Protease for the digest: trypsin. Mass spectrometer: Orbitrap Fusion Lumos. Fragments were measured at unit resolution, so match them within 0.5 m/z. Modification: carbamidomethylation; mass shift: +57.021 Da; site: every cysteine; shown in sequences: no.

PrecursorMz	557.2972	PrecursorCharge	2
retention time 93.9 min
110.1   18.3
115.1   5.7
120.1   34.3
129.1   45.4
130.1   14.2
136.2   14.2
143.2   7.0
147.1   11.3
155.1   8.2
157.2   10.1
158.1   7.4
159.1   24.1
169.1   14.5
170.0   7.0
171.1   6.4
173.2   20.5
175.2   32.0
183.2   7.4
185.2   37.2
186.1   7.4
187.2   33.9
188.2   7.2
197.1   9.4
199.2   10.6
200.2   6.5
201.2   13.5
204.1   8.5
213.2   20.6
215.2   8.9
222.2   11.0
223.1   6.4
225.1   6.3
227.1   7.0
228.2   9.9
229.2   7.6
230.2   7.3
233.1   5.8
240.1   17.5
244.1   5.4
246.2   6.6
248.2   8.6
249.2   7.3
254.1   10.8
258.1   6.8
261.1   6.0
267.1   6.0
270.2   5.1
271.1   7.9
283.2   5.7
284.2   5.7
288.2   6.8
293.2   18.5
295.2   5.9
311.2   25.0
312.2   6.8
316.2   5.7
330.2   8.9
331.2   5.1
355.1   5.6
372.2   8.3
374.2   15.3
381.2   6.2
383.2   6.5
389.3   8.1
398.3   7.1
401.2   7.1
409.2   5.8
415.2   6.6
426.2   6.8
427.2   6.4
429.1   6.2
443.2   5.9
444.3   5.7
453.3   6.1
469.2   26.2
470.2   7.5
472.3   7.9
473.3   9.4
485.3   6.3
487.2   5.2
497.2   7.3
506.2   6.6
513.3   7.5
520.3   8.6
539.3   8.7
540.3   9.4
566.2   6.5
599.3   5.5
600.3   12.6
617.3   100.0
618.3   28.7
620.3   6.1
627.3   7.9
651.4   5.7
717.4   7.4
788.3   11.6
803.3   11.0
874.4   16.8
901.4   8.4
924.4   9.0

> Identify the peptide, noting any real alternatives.
* (pyro)-QKAWPMTLR, 0.99

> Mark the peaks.
- 175.2: y1
- 288.2: y2
- 389.3: y3
- 520.3: y4
- 617.3: y5
- 803.3: y6
- 874.4: y7
- 240.1: b2
- 311.2: b3
- 497.2: b4
- 157.2: y1-H2O
- 270.2: y2-H2O
- 271.1: y2-NH3
- 372.2: y3-NH3
- 599.3: y5-H2O
- 600.3: y5-NH3
- 222.2: b2-H2O
- 293.2: b3-H2O
- 283.2: a3
- 469.2: a4
- 159.1: Imm-W
- 618.3: y5 isotope